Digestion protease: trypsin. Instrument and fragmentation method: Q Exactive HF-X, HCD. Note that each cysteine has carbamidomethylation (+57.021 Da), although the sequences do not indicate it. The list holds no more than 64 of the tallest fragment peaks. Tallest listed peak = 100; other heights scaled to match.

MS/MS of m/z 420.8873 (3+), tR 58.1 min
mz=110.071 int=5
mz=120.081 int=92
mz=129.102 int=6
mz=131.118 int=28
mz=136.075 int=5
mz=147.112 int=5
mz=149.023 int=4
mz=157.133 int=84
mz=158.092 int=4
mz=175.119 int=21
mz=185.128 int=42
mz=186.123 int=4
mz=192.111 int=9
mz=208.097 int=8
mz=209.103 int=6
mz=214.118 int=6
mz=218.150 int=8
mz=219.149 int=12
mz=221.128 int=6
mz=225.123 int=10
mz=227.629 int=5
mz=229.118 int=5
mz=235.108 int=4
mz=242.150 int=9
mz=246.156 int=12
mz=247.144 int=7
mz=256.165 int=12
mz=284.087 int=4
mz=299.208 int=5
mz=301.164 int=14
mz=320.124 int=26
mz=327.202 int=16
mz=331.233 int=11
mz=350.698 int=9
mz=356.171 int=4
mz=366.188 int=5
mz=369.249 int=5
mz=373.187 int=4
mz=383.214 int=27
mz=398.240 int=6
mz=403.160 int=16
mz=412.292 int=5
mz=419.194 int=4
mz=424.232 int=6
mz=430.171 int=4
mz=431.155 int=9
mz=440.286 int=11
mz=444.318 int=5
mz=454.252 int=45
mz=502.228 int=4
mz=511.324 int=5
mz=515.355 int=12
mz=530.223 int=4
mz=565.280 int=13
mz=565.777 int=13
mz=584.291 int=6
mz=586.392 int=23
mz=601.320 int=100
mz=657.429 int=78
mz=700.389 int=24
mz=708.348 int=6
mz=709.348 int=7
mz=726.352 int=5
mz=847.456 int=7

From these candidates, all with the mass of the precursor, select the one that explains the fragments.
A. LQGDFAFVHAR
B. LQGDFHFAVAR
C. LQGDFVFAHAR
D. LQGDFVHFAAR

C, which is LQGDFVFAHAR.

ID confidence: near certain
Marked peaks: 601.32 y5; 120.08 imm. F; 454.25 y4; 383.21 y3; 320.12 internal GDF; 700.39 y6; 175.12 y1; 301.16 y5(2+); 565.78 y10-17(2+); 565.28 y10-18(2+); 219.15 internal FV-28; 246.16 y2; 225.12 b2-17; 242.15 b2; 350.70 y6(2+); 192.11 y3(2+); 247.14 internal FV; 847.46 y7; 424.23 y7(2+); 209.10 internal AH; 584.29 y5-17; 110.07 imm. H; 227.63 y4(2+); 366.19 y3-17; 419.19 internal GDFV; 158.09 y1-17; 356.17 internal FAH
Likely also present: ALAAALLAK/2 at m/z 421.28, with 147.11 y1; 185.13 b2; 218.15 y2; 256.17 b3; 327.20 b4; 331.23 y3; 398.24 b5; 444.32 y4; 511.32 b6; 515.36 y5; 586.39 y6; 657.43 y7